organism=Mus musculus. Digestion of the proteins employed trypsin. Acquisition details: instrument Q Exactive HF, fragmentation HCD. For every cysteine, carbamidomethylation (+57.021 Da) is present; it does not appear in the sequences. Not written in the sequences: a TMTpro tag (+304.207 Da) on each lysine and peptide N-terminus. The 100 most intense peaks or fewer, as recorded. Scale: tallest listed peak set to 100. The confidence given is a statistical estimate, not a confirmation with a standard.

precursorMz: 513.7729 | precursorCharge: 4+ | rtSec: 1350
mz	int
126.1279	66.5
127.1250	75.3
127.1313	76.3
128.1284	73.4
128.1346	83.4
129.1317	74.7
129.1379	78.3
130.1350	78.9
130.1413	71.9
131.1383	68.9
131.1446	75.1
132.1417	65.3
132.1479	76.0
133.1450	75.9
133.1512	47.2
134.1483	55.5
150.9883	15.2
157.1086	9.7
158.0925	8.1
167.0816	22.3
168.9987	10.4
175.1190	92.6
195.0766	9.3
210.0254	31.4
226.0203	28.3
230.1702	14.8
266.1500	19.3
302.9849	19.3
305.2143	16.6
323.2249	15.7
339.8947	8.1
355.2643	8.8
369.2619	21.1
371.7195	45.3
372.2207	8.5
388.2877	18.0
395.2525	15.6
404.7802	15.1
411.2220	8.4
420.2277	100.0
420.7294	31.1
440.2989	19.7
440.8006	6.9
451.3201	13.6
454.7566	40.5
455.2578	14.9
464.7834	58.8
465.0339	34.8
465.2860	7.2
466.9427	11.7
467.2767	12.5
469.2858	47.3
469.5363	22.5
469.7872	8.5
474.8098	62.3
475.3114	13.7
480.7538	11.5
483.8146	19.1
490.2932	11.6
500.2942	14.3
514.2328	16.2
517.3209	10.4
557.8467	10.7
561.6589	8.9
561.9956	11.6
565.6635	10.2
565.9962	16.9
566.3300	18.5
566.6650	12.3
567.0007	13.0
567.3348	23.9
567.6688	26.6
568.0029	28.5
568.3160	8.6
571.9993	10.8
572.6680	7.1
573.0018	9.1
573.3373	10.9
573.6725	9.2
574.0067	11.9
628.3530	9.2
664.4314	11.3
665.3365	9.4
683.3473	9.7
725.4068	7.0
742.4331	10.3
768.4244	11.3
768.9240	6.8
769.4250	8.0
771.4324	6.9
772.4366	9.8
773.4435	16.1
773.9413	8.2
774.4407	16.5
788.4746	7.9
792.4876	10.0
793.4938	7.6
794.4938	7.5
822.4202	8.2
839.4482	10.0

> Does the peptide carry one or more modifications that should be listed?
Yes, record phosphorylation on S4 and phosphorylation on S6.

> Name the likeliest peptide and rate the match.
KAAS(+79.97)PS(+79.97)PQSVRR, 0.99

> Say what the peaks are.
y1 at 175.12, y4 at 517.32, y6 at 742.43, y6++ at 371.72, b1++ at 369.26, b2++ at 404.78, b3++ at 440.30, y1-H2O at 157.11, y1-NH3 at 158.09, y4-NH3 at 500.29, y5-NH3 at 628.35, y6-NH3 at 725.41, y8-H3PO4++ at 454.76, b4-H3PO4++ at 474.81, internal PQSVR at 568.32, intact tag at 305.21, reporter ion at 126.13, reporter ion at 127.13, reporter ion at 127.13, reporter ion at 128.13, reporter ion at 128.13, reporter ion at 129.13, reporter ion at 129.14, reporter ion at 130.14, reporter ion at 130.14, reporter ion at 131.14, reporter ion at 131.14, reporter ion at 132.14, reporter ion at 132.15, reporter ion at 133.15, reporter ion at 133.15, reporter ion at 134.15, y6++ iso1 at 372.22, b3++ iso1 at 440.80, y8-H3PO4++ iso1 at 455.26, b4-H3PO4++ iso1 at 475.31